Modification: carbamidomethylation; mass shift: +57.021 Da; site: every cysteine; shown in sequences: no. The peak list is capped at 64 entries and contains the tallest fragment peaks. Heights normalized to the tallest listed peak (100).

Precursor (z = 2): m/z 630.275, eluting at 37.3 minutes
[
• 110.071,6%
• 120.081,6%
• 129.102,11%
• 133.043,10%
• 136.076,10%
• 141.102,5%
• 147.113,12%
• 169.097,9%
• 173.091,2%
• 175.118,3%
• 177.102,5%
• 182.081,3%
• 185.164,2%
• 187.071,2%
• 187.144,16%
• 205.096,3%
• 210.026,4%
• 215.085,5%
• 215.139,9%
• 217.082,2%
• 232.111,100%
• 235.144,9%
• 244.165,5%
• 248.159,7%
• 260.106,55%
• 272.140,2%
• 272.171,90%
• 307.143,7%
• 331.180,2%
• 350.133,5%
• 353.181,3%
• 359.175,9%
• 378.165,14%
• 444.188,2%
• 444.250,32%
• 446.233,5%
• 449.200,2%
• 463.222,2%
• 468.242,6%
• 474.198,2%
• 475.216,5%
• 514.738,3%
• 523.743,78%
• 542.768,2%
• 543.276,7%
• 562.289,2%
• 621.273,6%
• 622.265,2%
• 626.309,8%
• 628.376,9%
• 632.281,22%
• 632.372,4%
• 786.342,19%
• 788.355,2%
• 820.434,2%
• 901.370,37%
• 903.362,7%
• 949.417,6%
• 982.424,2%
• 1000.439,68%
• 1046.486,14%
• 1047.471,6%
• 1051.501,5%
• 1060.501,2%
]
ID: CVVDCGTGYTK, firm, 99%
PTMs: only the fixed ones
Molecular formula: C51H82N14O19S2
Monoisotopic mass: 1258.5322 Da
Matched intensity: 45%
Cleavages seen: 7 of 10
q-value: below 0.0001
Measured neutral mass: 1258.535 Da
Specificity: one end was not made by the enzyme
Order taken from the database: C1-V2, G6-T7, G8-Y9
Assignments: 129.102 = y1-H2O, 133.043 = a1, 136.076 = Y immonium, 147.113 = y1, 232.111 = a2, 248.159 = y2, 260.106 = b2, 331.180 = a3, 359.175 = b3, 468.242 = y4, 474.198 = b4, 621.273 = precursor-H2O++, 626.309 = y6, 786.342 = y7, 901.370 = y8, 982.424 = y9-H2O, 1000.439 = y9

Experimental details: The sample was obtained from Homo sapiens. Peptides were generated by digestion with trypsin. Fragmentation: HCD; instrument: Q Exactive.